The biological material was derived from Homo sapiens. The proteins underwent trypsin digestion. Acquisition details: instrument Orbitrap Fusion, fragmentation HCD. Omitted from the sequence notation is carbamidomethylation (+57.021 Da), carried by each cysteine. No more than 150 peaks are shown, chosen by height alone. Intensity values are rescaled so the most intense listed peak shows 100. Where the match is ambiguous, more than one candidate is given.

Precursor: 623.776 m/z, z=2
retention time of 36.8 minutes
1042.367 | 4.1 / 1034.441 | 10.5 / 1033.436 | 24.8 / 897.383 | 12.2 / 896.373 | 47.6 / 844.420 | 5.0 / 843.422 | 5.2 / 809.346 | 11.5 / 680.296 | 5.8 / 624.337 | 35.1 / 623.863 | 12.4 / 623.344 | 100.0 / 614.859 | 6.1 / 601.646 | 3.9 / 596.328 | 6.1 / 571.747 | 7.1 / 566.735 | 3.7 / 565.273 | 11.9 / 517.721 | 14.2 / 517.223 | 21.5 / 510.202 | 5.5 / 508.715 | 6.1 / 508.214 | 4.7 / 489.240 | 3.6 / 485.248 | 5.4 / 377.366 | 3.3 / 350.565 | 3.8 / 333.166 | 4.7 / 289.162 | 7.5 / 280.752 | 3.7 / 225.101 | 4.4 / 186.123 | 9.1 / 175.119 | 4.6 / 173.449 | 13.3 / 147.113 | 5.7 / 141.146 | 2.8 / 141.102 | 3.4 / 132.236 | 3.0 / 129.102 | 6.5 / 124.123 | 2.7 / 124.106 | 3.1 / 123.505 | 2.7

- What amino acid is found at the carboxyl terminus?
  Arginine, written R.

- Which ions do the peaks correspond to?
  y7 896.373, y8 1033.436, y8²⁺ 517.223, y8²⁺+i 517.721, y7+i 897.383, y4 565.273, y6 809.346, y8+i 1034.441, a2 186.123, y2 289.162, y8-NH3²⁺ 508.715, y5 680.296, b3-H2O 333.166, y8-H2O²⁺ 508.214, y1 175.119

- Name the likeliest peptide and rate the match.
  NVHSEDFENR (confident)

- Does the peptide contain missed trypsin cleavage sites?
  No missed cleavages.

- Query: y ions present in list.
  y1, y2, y4, y5, y6, y7 and y8.

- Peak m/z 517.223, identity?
  The peak at m/z 517.223 is assigned to y8²⁺, which represents the last 8 residues (HSEDFENR), charge 2+.

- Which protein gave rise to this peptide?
  Activity-dependent neuroprotector homeobox protein (ADNP, Q9H2P0), residues 95 to 104.